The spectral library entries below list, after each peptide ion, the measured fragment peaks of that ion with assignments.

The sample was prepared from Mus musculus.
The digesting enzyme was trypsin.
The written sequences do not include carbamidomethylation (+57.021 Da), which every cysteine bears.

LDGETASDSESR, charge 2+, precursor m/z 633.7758
BEGIN PEAKS
mz: 102.056, int: 6 "imm(E)";
mz: 129.102, int: 23;
mz: 147.112, int: 9;
mz: 157.133, int: 6;
mz: 159.076, int: 6 "internal-AS";
mz: 173.055, int: 9 "internal-DG";
mz: 173.092, int: 6 "internal-TA";
mz: 175.119, int: 27 "y1";
mz: 183.113, int: 17;
mz: 187.072, int: 18 "internal-GE";
mz: 201.123, int: 31 "a2";
mz: 229.118, int: 32 "b2";
mz: 240.134, int: 8;
mz: 244.165, int: 10;
mz: 248.158, int: 8;
mz: 258.144, int: 6 "a3";
mz: 262.151, int: 25 "y2";
mz: 286.141, int: 25 "b3";
mz: 288.116, int: 7 "internal-GET";
mz: 302.097, int: 10 "internal-DGE";
mz: 369.177, int: 12;
mz: 385.133, int: 6;
mz: 387.186, int: 14 "a4";
mz: 397.175, int: 6 "b4-H2O";
mz: 415.183, int: 6 "b4";
mz: 456.172, int: 6;
mz: 478.226, int: 33 "y4";
mz: 510.716, int: 10 "y10-H2O++";
mz: 590.292, int: 8;
mz: 593.252, int: 17 "y5";
mz: 616.333, int: 18;
mz: 680.283, int: 78 "y6";
mz: 751.319, int: 70 "y7";
mz: 760.397, int: 7;
mz: 834.354, int: 6 "y8-H2O";
mz: 852.369, int: 100 "y8";
mz: 981.415, int: 7 "y9";
mz: 1020.419, int: 9 "y10-H2O";
mz: 1038.434, int: 60 "y10";
mz: 1153.462, int: 45 "y11"
END PEAKS
Confidence: 0.99

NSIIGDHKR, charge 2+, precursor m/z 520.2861
BEGIN PEAKS
mz: 110.072, int: 8 "imm(H)";
mz: 129.102, int: 19;
mz: 130.086, int: 6;
mz: 147.113, int: 10;
mz: 149.045, int: 22;
mz: 150.045, int: 8;
mz: 157.060, int: 5;
mz: 167.055, int: 37;
mz: 168.055, int: 12;
mz: 173.128, int: 6;
mz: 174.088, int: 14 "a2";
mz: 175.119, int: 26 "y1";
mz: 184.072, int: 7 "b2-H2O";
mz: 199.180, int: 6;
mz: 202.082, int: 35 "b2";
mz: 239.095, int: 7;
mz: 240.095, int: 7;
mz: 269.160, int: 7;
mz: 281.051, int: 17;
mz: 282.051, int: 19;
mz: 297.155, int: 28 "b3-H2O";
mz: 299.061, int: 86;
mz: 300.062, int: 100;
mz: 315.166, int: 38 "b3";
mz: 344.976, int: 17;
mz: 345.977, int: 24;
mz: 359.028, int: 7;
mz: 360.029, int: 18;
mz: 363.208, int: 8 "y6++";
mz: 415.035, int: 5;
mz: 416.038, int: 25;
mz: 440.272, int: 58 "y3";
mz: 511.284, int: 6 "p-H2O++";
mz: 555.301, int: 11 "y4";
mz: 594.313, int: 10 "y5-H2O";
mz: 612.320, int: 71 "y5";
mz: 707.395, int: 11 "y6-H2O";
mz: 725.404, int: 76 "y6";
mz: 735.385, int: 7;
mz: 838.481, int: 12 "y7"
END PEAKS
Confidence: 0.99

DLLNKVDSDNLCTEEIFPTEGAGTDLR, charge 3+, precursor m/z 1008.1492
BEGIN PEAKS
mz: 120.081, int: 5 "imm(F)";
mz: 129.102, int: 5;
mz: 133.043, int: 4 "imm(C(cam))";
mz: 175.119, int: 5 "y1";
mz: 201.124, int: 7 "a2";
mz: 229.118, int: 12 "b2";
mz: 231.097, int: 8 "internal-TE";
mz: 259.092, int: 5 "internal-EE";
mz: 288.203, int: 43 "y2";
mz: 342.202, int: 5 "b3";
mz: 360.139, int: 9 "internal-TEE";
mz: 508.752, int: 15 "y10++";
mz: 520.169, int: 7 "internal-CTEE";
mz: 557.771, int: 4 "b10++";
mz: 561.295, int: 8 "y5";
mz: 582.286, int: 8 "y11++";
mz: 584.339, int: 3 "b5";
mz: 614.313, int: 5 "b11++";
mz: 683.410, int: 11 "b6";
mz: 689.358, int: 22 "y7";
mz: 690.839, int: 4;
mz: 729.304, int: 4;
mz: 798.439, int: 9 "b7";
mz: 800.371, int: 5 "b14-H2O++";
mz: 818.399, int: 8 "y8";
mz: 819.388, int: 5;
mz: 886.430, int: 4;
mz: 919.447, int: 11 "y9";
mz: 998.487, int: 4 "y10-H2O";
mz: 1000.494, int: 5 "b9";
mz: 1016.499, int: 100 "y10";
mz: 1097.521, int: 3;
mz: 1114.540, int: 8 "b10";
mz: 1145.550, int: 4 "y11-H2O";
mz: 1163.570, int: 55 "y11";
mz: 1210.580, int: 5;
mz: 1227.616, int: 11 "b11";
mz: 1276.648, int: 13 "y12";
mz: 1387.649, int: 6 "b12";
mz: 1405.694, int: 7 "y13"
END PEAKS
Confidence: 0.99

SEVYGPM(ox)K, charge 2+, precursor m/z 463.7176
BEGIN PEAKS
mz: 101.071, int: 11;
mz: 102.055, int: 11 "imm(E)";
mz: 104.053, int: 8 "imm(M)";
mz: 110.072, int: 14;
mz: 120.081, int: 9;
mz: 126.055, int: 12;
mz: 129.102, int: 38 "y1-H2O";
mz: 130.086, int: 15 "y1-NH3";
mz: 136.076, int: 52 "imm(Y)";
mz: 147.113, int: 23 "y1";
mz: 154.050, int: 13;
mz: 171.076, int: 14;
mz: 175.119, int: 18;
mz: 189.087, int: 72 "a2";
mz: 197.128, int: 6;
mz: 217.082, int: 100 "b2";
mz: 235.143, int: 8;
mz: 251.151, int: 6;
mz: 258.145, int: 10;
mz: 276.156, int: 11;
mz: 316.151, int: 11 "b3";
mz: 327.204, int: 10 "y3-CH4SO";
mz: 382.176, int: 6;
mz: 384.224, int: 24 "y4-CH4SO";
mz: 391.197, int: 25 "y3";
mz: 399.236, int: 17;
mz: 442.240, int: 6;
mz: 446.205, int: 7;
mz: 448.222, int: 40 "y4";
mz: 503.257, int: 16;
mz: 537.321, int: 11;
mz: 547.287, int: 35 "y5-CH4SO";
mz: 579.299, int: 6;
mz: 586.292, int: 6;
mz: 595.307, int: 6;
mz: 611.285, int: 41 "y5";
mz: 634.296, int: 9;
mz: 646.356, int: 36 "y6-CH4SO";
mz: 650.414, int: 6;
mz: 710.352, int: 29 "y6"
END PEAKS
Confidence: 0.99